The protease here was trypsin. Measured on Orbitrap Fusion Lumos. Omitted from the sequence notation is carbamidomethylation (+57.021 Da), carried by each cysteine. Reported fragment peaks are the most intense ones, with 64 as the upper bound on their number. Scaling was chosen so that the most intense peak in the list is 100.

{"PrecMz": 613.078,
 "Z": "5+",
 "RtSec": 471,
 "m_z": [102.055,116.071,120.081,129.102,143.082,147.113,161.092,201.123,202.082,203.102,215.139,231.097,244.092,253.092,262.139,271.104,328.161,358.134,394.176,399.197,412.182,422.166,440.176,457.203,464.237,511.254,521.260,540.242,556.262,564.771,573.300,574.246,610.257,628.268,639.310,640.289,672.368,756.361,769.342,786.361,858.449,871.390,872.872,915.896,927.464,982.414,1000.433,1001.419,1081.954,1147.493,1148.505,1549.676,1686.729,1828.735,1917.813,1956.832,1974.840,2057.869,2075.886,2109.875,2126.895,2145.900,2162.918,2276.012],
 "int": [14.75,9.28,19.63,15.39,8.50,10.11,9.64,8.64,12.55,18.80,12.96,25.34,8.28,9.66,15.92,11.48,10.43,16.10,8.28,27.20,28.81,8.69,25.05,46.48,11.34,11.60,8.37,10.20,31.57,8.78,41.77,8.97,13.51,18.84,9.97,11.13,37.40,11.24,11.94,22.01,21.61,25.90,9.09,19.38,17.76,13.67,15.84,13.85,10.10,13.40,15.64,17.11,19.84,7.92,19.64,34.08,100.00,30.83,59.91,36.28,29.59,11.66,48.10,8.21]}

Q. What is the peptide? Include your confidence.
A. VGGNEVTELSTGSSGHDSSLFEDKNDHDK (0.99)

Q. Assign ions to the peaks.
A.
| m/z | ion |
|---|---|
| 1974.840 | y18 |
| 2075.886 | y19 |
| 2162.918 | y20 |
| 457.203 | b5 |
| 1956.832 | y18-H2O |
| 2057.869 | y19-H2O |
| 399.197 | y3 |
| 871.390 | y7 |
| 231.097 | int TE |
| 440.176 | b5-NH3 |
| 786.361 | b8 |
| 1686.729 | y14 |
| 1917.813 | y17 |
| 120.081 | F immonium |
| 915.896 | y16²⁺ |
| 628.268 | y5 |
| 203.102 | int TE-CO |
| 1549.676 | y13 |
| 358.134 | int GGNE |
| 262.139 | y2 |
| 1000.433 | y8 |
| 1148.505 | y9 M+1 |
| 129.102 | a2 |
| 102.055 | E immonium |
| 982.414 | y8-H2O |
| 610.257 | y5-H2O |
| 1147.493 | y9 |
| 769.342 | b8-NH3 |
| 2145.900 | y20-NH3 |
| 756.361 | y6 |
| 640.289 | b7-NH3 |
| 328.161 | b4 |
| 147.113 | y1 |
| 1081.954 | y20²⁺ |
| 639.310 | b7-H2O |
| 253.092 | int HD |
| 201.123 | int VT |
| 244.092 | int NE |
| 2276.012 | y21 |

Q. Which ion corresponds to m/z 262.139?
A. mz=262.139; ion=y2; description=the last 2 residues (DK), charge 1+

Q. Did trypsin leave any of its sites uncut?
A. Yes, 1: after K24.

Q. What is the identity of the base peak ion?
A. What appears at m/z 1974.840 is y18, namely the last 18 residues (GSSGHDSSLFEDKNDHDK), charge 1+.